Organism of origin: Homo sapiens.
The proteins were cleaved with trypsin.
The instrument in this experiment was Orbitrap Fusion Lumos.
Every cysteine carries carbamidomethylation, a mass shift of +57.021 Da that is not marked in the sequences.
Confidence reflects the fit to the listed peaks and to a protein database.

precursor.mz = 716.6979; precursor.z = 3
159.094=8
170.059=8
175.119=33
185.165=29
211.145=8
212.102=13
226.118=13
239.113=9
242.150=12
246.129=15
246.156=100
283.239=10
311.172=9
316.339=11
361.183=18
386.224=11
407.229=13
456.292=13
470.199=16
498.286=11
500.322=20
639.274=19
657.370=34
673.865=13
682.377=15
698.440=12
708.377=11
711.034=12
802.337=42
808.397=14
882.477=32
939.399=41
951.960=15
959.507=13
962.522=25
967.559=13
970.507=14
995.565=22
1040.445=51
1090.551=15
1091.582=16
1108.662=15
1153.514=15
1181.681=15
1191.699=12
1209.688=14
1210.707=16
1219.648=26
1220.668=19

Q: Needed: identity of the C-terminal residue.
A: Arginine [R].

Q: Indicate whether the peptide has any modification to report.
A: No.

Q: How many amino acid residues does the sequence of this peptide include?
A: Its length is 19 residues.

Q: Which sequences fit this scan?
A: RSVIGSGPQLLTHYYDDAR
Reliability: 99%

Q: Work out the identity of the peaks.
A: y1 = 175.119, internal PQ = 226.118, internal TH = 239.113, internal QL = 242.150, y2 = 246.156, y3 = 361.183, b4 = 456.292, y7++ = 470.199, b10++ = 498.286, y5 = 639.274, b7 = 657.370, p-NH3+++ = 711.034, y6 = 802.337, b9 = 882.477, y7 = 939.399, b17++ = 951.960, b10 = 995.565, y8 = 1040.445, b11 = 1108.662, y9 = 1153.514, b12-H2O = 1191.699, b12 = 1209.688

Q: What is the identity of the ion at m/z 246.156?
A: For m/z 246.156, the assignment is y2: the last 2 residues (AR), charge 1+.

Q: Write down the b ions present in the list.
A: b4, b7, b9, b10, b11, b12 and b17.

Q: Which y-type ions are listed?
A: y1, y2, y3, y5, y6, y7, y8 and y9.